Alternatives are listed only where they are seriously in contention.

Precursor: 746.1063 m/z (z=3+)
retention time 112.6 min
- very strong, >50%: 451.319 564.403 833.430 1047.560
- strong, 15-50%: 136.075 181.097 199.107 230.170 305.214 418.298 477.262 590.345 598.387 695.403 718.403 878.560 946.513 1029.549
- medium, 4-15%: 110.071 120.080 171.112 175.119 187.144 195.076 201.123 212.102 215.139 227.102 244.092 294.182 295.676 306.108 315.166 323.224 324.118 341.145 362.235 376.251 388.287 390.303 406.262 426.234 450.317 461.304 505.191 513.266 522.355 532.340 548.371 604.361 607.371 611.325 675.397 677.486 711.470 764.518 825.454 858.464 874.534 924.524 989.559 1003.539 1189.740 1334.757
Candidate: (tmtpro)-GDLQDLTPTINSLIK(tmtpro) (confidence 0.99)
PTMs: a TMTpro tag on the N-terminus and a TMTpro tag on K15; Precursor mass error: -0.0 ppm; Cleavages seen: 12 of 14; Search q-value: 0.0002; Protein match: eIF-2-alpha kinase GCN2 (Eif2ak4, Q9QZ05)
Peak annotations:
  171.112 TP-CO internal
  181.097 TP-H2O internal
  187.144 LT-CO internal
  199.107 TP internal
  201.123 SL internal
  215.139 LT internal
  244.092 QD internal
  305.214 cleaved tag
  315.166 INS internal
  362.235 b1
  426.234 PTIN internal
  451.319 y1
  477.262 b2
  513.266 PTINS internal
  564.403 y2
  590.345 b3
  677.486 y3
  718.403 b4
  764.518 y4
  833.430 b5
  878.560 y5
  946.513 b6
  1029.549 b7-H2O
  1047.560 b7
  1189.740 y8

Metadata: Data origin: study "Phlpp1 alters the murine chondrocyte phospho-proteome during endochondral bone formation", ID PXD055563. The sample was taken from Mus musculus. The sample: material: chondrocytes; extract: total protein (unenriched); fraction: 10. The proteins were cleaved with trypsin. MS instrument: Orbitrap Fusion Lumos.